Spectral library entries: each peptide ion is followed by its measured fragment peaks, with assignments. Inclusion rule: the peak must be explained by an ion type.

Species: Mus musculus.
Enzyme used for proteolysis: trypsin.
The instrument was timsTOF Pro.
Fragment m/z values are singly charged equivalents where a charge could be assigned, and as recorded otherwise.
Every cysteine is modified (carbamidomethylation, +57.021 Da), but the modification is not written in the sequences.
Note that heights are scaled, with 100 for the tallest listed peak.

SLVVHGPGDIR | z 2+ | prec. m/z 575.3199
751.38,100 (y7)
1149.63,67 (prec)
850.46,52 (y8)
288.20,38 (y2)
949.52,33 (y9)
862.44,29 (b9)
557.30,20 (y5)
300.19,13 (b3)
597.30,11 (y6-NH3)
734.36,6 (y7-NH3)
336.20,6 (internal VVH)
376.19,5 (y7++)
733.36,4 (y7-H2O)
399.25,3 (b4)
747.40,3 (b8)
932.49,2 (y9-NH3)
Chance of being right: 99%

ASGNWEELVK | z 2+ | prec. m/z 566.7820
803.43,100 (y6)
617.36,83 (y5)
974.50,71 (y8)
917.49,37 (y7)
330.14,32 (b4)
774.30,22 (b7)
957.47,21 (y8-NH3)
470.29,20 (y4-H2O)
1061.53,17 (y9)
870.38,10 (b8-NH3)
969.43,9 (b9-NH3)
Chance of being right: 99%

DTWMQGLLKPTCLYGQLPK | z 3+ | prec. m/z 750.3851
1698.93,100 (y15-NH3)
1587.90,76 (y14)
385.15,74 (b3-H2O)
1304.71,72 (y11)
924.00,67 (y16++)
858.48,57 (y15++)
705.39,56 (y6)
1176.62,51 (y10)
472.22,36 (internal PTCL)
542.33,28 (y5)
217.08,26 (b2)
403.16,21 (b3)
357.25,13 (y3)
462.23,11 (internal LYGQ)
244.17,11 (y2)
818.47,10 (y7)
516.19,9 (b4-H2O)
Chance of being right: 99%